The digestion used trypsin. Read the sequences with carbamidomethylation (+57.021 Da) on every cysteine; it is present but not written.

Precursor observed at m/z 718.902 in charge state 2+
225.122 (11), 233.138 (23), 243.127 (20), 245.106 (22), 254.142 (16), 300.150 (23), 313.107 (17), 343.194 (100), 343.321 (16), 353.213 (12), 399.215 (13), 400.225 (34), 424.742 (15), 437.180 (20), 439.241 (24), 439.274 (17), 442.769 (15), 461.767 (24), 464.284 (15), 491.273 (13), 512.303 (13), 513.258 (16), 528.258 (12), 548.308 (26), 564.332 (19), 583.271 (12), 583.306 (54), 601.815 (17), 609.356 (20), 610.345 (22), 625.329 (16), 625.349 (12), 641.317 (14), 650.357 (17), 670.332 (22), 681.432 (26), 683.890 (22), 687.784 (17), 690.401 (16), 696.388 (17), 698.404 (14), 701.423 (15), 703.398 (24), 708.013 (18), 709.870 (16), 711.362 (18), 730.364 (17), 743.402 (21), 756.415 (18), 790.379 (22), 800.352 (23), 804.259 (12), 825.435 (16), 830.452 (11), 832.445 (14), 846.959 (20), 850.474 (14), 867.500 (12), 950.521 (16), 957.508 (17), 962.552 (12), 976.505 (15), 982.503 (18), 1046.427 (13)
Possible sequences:
1. ELGVPLVTGDIPGVA: 50%
Precursor neutral mass: 1435.789 Da
Peak labels: 343.194 y4, 300.150 b3, 609.356 b6, 711.362 y8-H2O, 225.122 b2-H2O